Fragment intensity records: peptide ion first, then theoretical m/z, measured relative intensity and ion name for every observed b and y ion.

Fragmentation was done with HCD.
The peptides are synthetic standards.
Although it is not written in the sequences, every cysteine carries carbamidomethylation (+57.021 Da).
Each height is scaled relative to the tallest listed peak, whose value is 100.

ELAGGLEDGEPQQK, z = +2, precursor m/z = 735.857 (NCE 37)
147.113, 4 "y1"
243.134, 25 "b2"
275.171, 17 "y2"
314.171, 2 "b3"
371.193, 1 "b4"
403.230, 3 "y3"
428.214, 4 "b5"
500.283, 100 "y4"
629.325, 2 "y5"
670.341, 1 "b7"
671.336, 1 "y13++"
686.347, 17 "y6"
801.374, 16 "y7"
930.416, 14 "y8"
1043.500, 3 "y9"
1100.522, 4 "y10"
1157.543, 7 "y11"
1228.580, 6 "y12"

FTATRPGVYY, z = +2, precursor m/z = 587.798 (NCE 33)
182.081, 18 "y1"
249.123, 15 "b2"
320.160, 1 "b3"
345.145, 18 "y2"
366.195, 1 "b7++"
415.730, 2 "b8++"
497.261, 1 "b9++"
577.309, 12 "b5"
598.287, 8 "y5"
674.362, 1 "b6"
731.383, 4 "b7"
754.388, 7 "y6"
830.452, 36 "b8"
855.436, 26 "y7"
926.473, 100 "y8"
993.515, 16 "b9"
1027.521, 36 "y9"

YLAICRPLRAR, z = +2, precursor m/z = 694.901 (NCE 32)
175.119, 100 "y1"
246.156, 18 "y2"
277.155, 60 "b2"
348.192, 57 "b3"
384.751, 10 "y6++"
521.309, 12 "y8++"
572.326, 25 "b9++"
612.394, 42 "y5"
777.408, 25 "b6"
1143.646, 12 "b9"

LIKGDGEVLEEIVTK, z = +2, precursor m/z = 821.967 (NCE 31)
147.113, 9 "y1"
227.175, 7 "b2"
248.160, 27 "y2"
347.229, 12 "y3"
355.270, 1 "b3"
412.292, 4 "b4"
460.313, 8 "y4"
463.271, 1 "b9++"
527.319, 6 "b5"
527.793, 3 "b10++"
589.356, 7 "y5"
592.314, 4 "b11++"
708.883, 100 "y13++"
713.383, 3 "b7"
718.398, 7 "y6"
765.425, 12 "y14++"
812.451, 5 "b8"
831.482, 11 "y7"
925.535, 3 "b9"
930.551, 8 "y8"
1054.578, 3 "b10"
1059.593, 4 "y9"
1116.615, 14 "y10"
1183.620, 12 "b11"
1231.642, 7 "y11"
1288.663, 45 "y12"
1296.705, 5 "b12"
1395.773, 4 "b13"
1416.758, 21 "y13"

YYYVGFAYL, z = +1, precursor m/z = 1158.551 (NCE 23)
295.165, 7 "y2"
327.134, 12 "b2"
366.202, 5 "y3"
490.197, 36 "b3"
513.271, 6 "y4"
570.292, 12 "y5"
589.266, 17 "b4"
646.287, 12 "b5"
669.361, 25 "y6"
793.356, 48 "b6"
832.424, 18 "y7"
864.393, 100 "b7"
1027.456, 58 "b8"

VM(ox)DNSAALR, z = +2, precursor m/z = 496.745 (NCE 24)
175.119, 7 "y1"
247.111, 38 "b2"
288.203, 4 "y2"
359.240, 7 "y3"
362.138, 6 "b3"
430.277, 10 "y4"
447.211, 50 "y8++"
476.181, 3 "b4"
517.309, 12 "y5"
563.213, 2 "b5"
631.352, 16 "y6"
634.250, 1 "b6"
746.379, 100 "y7"
818.371, 1 "b8"
893.415, 17 "y8"

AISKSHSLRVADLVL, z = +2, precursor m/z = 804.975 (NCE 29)
132.102, 4 "y1"
185.128, 11 "b2"
231.170, 8 "y2"
272.160, 4 "b3"
400.255, 4 "b4"
487.287, 9 "b5"
490.785, 4 "b9++"
540.320, 3 "b10++"
561.835, 4 "y10++"
575.838, 9 "b11++"
624.346, 12 "b6"
633.352, 80 "b12++"
669.399, 7 "y12++"
689.894, 100 "b13++"
711.378, 2 "b7"
712.915, 19 "y13++"
739.428, 91 "b14++"
769.457, 3 "y14++"
785.488, 5 "y7"
898.572, 3 "y8"
980.564, 5 "b9"
985.604, 14 "y9"
1079.632, 3 "b10"
1122.663, 22 "y10"
1150.669, 3 "b11"
1209.695, 29 "y11"
1265.696, 8 "b12"
1337.790, 3 "y12"
1378.780, 7 "b13"
1424.822, 9 "y13"

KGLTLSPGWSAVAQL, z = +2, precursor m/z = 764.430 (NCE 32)
132.102, 7 "y1"
260.160, 40 "y2"
299.208, 5 "b3"
331.198, 24 "y3"
400.255, 2 "b4"
430.266, 2 "y4"
470.766, 12 "b9++"
513.340, 22 "b5"
514.282, 15 "b10++"
549.801, 14 "b11++"
599.335, 3 "b12++"
600.372, 40 "b6"
634.854, 2 "b13++"
754.446, 15 "b8"
928.489, 11 "y9"
940.525, 28 "b9"
1015.521, 3 "y10"
1027.557, 18 "b10"
1098.594, 100 "b11"
1197.663, 51 "b12"
1268.700, 43 "b13"

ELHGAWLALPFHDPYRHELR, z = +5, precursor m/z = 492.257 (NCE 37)
175.119, 13 "y1"
243.134, 1 "b2"
277.656, 1 "y4++"
288.203, 26 "y2"
324.179, 1 "y7+++"
355.706, 1 "y5++"
380.193, 7 "b3"
408.207, 10 "y9+++"
437.214, 7 "b4"
457.230, 6 "y10+++"
485.764, 100 "y7++"
489.581, 18 "y11+++"
508.251, 14 "b5"
527.276, 1 "y12+++"
543.278, 11 "y8++"
554.305, 7 "y4"
611.807, 30 "y9++"
685.342, 24 "y10++"
693.362, 2 "y17+++"
694.331, 10 "b6"
733.868, 33 "y11++"
790.410, 3 "y12++"
807.415, 4 "b7"
825.929, 2 "y13++"
878.452, 2 "b8"
970.522, 4 "y7"

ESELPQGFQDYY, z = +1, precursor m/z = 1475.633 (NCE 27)
182.081, 1 "y1"
217.082, 1 "b2"
345.145, 1 "y2"
346.124, 4 "b3"
459.209, 4 "b4"
460.171, 1 "y3"
556.261, 2 "b5"
588.230, 2 "y4"
684.320, 3 "b6"
735.298, 1 "y5"
741.341, 3 "b7"
792.320, 2 "y6"
888.410, 10 "b8"
920.378, 2 "y7"
1016.468, 5 "b9"
1017.431, 100 "y8"
1130.515, 9 "y9"
1131.495, 3 "b10"
1259.558, 1 "y10"
1294.559, 6 "b11"

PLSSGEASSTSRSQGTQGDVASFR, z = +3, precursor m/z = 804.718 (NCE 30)
175.119, 31 "y1"
211.144, 73 "b2"
298.176, 43 "b3"
385.208, 8 "b4"
409.219, 10 "y3"
480.257, 20 "y4"
571.272, 13 "b6"
579.325, 100 "y5"
642.309, 12 "b7"
688.326, 6 "b14++"
694.352, 9 "y6"
704.850, 9 "y13++"
748.366, 24 "y14++"
751.373, 33 "y7"
879.432, 17 "y8"
917.414, 15 "b19++"
917.421, 15 "b10"
980.480, 10 "y9"
1037.501, 30 "y10"
1252.592, 9 "y12"

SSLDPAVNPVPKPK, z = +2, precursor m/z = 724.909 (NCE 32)
147.113, 2 "y1"
175.071, 26 "b2"
244.166, 35 "y2"
288.155, 6 "b3"
372.261, 3 "y3"
390.242, 1 "y7++"
403.182, 29 "b4"
439.777, 1 "y8++"
469.313, 56 "y4"
475.295, 1 "y9++"
500.235, 3 "b5"
523.821, 69 "y10++"
568.382, 3 "y5"
571.272, 11 "b6"
581.335, 9 "y11++"
637.877, 4 "y12++"
665.434, 43 "y6"
670.341, 14 "b7"
681.393, 1 "y13++"
779.477, 47 "y7"
784.384, 6 "b8"
878.546, 20 "y8"
881.436, 2 "b9"
949.583, 13 "y9"
980.505, 4 "b10"
1046.636, 100 "y10"
1161.663, 19 "y11"
1274.747, 3 "y12"

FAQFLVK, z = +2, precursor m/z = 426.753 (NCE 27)
147.113, 24 "y1"
219.113, 41 "b2"
246.181, 18 "y2"
317.700, 3 "y5++"
347.171, 16 "b3"
353.218, 2 "y6++"
359.265, 13 "y3"
494.240, 5 "b4"
506.334, 31 "y4"
607.324, 4 "b5"
634.392, 93 "y5"
705.429, 100 "y6"

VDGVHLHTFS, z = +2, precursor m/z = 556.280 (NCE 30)
106.050, 7 "y1"
215.103, 47 "b2"
253.118, 62 "y2"
272.124, 62 "b3"
354.166, 11 "y3"
371.188, 32 "y6++"
371.193, 32 "b4"
379.701, 38 "b7++"
420.722, 5 "y7++"
430.225, 100 "b8++"
449.233, 62 "y8++"
491.225, 37 "y4"
503.759, 31 "b9++"
506.746, 56 "y9++"
508.251, 24 "b5"
604.309, 17 "y5"
621.336, 24 "b6"
741.368, 42 "y6"
758.394, 35 "b7"
840.436, 4 "y7"
859.442, 29 "b8"
897.458, 22 "y8"
1006.510, 1 "b9"
1012.485, 23 "y9"